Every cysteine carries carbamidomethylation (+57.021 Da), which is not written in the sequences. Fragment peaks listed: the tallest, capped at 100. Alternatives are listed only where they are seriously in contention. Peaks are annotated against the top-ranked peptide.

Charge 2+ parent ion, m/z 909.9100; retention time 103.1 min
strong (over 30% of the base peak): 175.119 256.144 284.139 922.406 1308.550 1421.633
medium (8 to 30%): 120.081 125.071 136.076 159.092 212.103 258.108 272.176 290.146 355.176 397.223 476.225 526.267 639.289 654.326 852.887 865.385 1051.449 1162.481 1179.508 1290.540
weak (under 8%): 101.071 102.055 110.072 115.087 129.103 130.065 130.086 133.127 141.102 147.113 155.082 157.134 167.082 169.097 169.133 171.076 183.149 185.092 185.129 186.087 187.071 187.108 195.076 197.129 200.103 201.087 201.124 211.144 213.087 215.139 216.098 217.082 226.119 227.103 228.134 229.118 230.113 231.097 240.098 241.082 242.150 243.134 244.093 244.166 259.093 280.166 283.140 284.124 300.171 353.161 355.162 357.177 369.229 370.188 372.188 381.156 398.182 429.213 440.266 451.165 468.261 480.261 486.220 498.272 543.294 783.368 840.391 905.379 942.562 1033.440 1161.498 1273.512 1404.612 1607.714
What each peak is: [(175.119, "y_1 +R"), (290.146, "y_2 +D"), (476.225, "y_3 +W"), (639.289, "y_4 +Y"), (865.385, "y_6 +PE"), (922.406, "y_7 +G"), (1051.449, "y_8 +E"), (1179.508, "y_9 +Q"), (1308.550, "y_10 +E"), (1421.633, "y_11 +I"), (1607.714, "y_12 +W"), (852.887, "y_13²⁺ +P"), (212.103, "b_2 +(+43.01)-AP"), (398.182, "b_3 +W"), (905.379, "y_7-NH3"), (1033.440, "y_8-H2O"), (1161.498, "y_9-H2O"), (1162.481, "y_9-NH3"), (1290.540, "y_10-H2O"), (1404.612, "y_11-NH3"), (370.188, "a_3"), (155.082, "GP internal"), (187.071, "EG internal"), (215.139, "IE-CO internal"), (227.103, "PE internal"), (230.113, "EQ-CO internal"), (240.098, "EQ-H2O internal"), (243.134, "IE internal"), (256.144, "PW-CO internal"), (258.108, "EQ internal"), (272.176, "WI-CO internal"), (284.124, "EGP internal"), (284.139, "PW internal"), (300.171, "WI internal"), (397.223, "PWI internal"), (429.213, "WIE internal"), (526.267, "PWIE internal"), (654.326, "PWIEQ internal"), (783.368, "PWIEQE internal"), (101.071, "imm. Q"), (102.055, "imm. E"), (136.076, "imm. Y"), (159.092, "imm. W")]
Peptide: (+43.01)-APWIEQEGPEYWDR
Certainty: 0.99
Theoretical neutral mass: 1817.8009 Da
Precursor mass error: +2.5 ppm
Share of listed intensity explained: 75%
Backbone bonds with an ion: 12 of 13
From protein: HLA class I histocompatibility antigen, B alpha chain (HLA-B, P01889)
Protein positions: 73-86
Observed mass: 1817.805 Da
Order taken from the database: P9-E10

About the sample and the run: Sample: Homo sapiens. Sample conditions: material: T lymphocyte nuclei; silac mix: resting vs IL-2 stimulated 5 min. The protease used was trypsin. For these spectra the fragmentation method was HCD.